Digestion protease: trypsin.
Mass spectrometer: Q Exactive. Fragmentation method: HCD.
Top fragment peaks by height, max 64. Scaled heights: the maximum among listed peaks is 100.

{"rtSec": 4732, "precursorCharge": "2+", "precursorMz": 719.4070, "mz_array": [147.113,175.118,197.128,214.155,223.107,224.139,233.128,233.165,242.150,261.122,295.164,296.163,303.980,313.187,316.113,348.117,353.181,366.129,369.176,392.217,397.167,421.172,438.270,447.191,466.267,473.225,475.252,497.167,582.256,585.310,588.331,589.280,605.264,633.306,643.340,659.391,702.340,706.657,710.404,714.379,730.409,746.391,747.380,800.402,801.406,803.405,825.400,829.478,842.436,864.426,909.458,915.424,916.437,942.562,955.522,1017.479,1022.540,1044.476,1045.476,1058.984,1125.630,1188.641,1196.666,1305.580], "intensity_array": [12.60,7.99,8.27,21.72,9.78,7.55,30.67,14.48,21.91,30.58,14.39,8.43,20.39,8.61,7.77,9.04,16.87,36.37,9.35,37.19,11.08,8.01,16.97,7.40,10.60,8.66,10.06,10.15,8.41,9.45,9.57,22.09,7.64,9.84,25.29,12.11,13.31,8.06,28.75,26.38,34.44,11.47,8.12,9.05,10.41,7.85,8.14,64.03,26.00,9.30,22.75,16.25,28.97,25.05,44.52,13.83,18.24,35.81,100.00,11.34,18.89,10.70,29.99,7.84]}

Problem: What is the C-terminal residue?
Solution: R, arginine.

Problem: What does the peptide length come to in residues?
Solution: Residues: 13.

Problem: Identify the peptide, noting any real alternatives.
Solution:
* QLAGILQAPLEER | very high, 99%

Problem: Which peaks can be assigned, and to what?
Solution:
175.12  y1
214.16  a2
224.14  b2-H2O
242.15  b2
296.16  b3-NH3
313.19  b3
353.18  b4-NH3
466.27  b5-NH3
643.34  y5
710.40  parent-H2O^2
714.38  y6
842.44  y7
955.52  y8
1125.63  y10
1196.67  y11
Probable second peptide in the scan: YSDMIVAAIQAEK, 2+, precursor 719.86. Ions: y1 147.11, b3 366.13, y4 475.25, b4 497.17, y7 730.41, y8 829.48, y9 942.56